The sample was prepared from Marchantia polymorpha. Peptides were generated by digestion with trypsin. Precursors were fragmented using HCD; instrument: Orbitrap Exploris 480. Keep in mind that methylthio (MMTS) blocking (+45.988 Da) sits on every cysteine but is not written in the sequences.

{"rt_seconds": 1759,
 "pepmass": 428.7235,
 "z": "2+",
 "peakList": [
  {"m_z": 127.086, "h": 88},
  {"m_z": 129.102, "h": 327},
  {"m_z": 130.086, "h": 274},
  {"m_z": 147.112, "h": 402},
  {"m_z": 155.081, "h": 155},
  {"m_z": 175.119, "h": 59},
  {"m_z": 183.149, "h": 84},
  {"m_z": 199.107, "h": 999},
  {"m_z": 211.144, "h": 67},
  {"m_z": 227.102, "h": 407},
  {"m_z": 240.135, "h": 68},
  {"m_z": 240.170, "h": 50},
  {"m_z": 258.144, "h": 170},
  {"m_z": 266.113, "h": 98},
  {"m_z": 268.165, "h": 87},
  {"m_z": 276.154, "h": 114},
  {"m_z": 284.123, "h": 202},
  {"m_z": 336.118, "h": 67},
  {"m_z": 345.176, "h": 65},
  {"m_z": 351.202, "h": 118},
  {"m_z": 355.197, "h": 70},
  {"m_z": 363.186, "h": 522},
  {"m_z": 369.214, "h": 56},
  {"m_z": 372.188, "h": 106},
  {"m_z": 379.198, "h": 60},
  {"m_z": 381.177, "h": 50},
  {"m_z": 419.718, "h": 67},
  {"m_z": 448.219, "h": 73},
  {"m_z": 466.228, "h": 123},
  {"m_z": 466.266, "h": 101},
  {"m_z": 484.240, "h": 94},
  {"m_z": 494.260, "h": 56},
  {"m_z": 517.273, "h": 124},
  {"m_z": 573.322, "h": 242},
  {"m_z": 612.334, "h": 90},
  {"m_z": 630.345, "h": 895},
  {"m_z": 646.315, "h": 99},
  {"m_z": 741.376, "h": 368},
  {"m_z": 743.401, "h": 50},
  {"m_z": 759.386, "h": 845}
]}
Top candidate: PEGPLSEK
Match probability: 99%
Modifications: none | Molecular formula: C37H61N9O14 | Theoretical neutral mass: 855.4338 Da | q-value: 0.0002 | Protein's organism: Marchantia polymorpha | Residues whose order the peaks leave open: none
Peak identities:
mz,ion
199.11,a2
630.35,y6
759.39,y7
363.19,y3
227.10,b2
147.11,y1
741.38,y7-H2O
129.10,y1-H2O
130.09,y1-NH3
573.32,y5
284.12,b3
258.14,y2-H2O
155.08,int. GP
276.15,y2
466.27,a5
266.11,b3-H2O
612.33,y6-H2O
127.09,int. GP-CO
268.17,int. GPL
183.15,int. PL-CO
355.20,int. GPLS
419.72,parent-H2O 2+
211.14,int. PL
345.18,y3-H2O
494.26,b5
381.18,b4